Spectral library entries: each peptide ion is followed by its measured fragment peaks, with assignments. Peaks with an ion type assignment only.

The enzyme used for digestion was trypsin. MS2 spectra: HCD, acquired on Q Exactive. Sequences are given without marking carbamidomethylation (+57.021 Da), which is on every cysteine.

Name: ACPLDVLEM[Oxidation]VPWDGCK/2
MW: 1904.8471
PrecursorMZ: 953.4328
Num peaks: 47
147.113 5 y1
183.149 17 internal-PL-CO
204.080 10 a2
211.144 9 internal-PL
232.075 28 b2
307.144 3 y2
326.171 47 internal-PLD
329.127 4 b3
364.165 21 y3
371.173 5 internal-CPL
399.166 4 internal-PWD
414.217 3 a4
425.239 23 internal-PLDV
442.212 5 b4
479.192 13 y4
486.201 4 internal-CPLD
489.239 3 internal-VLEM[Oxidation]
538.325 10 internal-PLDVL
539.229 5 b5-H2O
557.236 7 b5
628.312 4 a6
656.308 12 b6
665.270 5 y5
667.369 7 internal-PLDVLE
744.311 6 y6-H2O
762.323 100 y6
769.391 5 b7
805.899 9 y14-CH4SO 2+
828.891 4 y14-H2O 2+
837.897 40 y14 2+
861.392 18 y7
898.429 3 b8
944.424 5 p-H2O 2+
1008.424 14 y8
1045.470 5 b9
1073.475 10 y9-CH4SO
1119.455 4 y9-H2O
1137.470 29 y9
1144.538 4 b10
1186.559 11 y10-CH4SO
1250.554 35 y10
1285.631 4 y11-CH4SO
1349.622 13 y11
1400.660 6 y12-CH4SO
1464.647 20 y12
1577.730 3 y13
1674.792 18 y14
ID confidence: 99%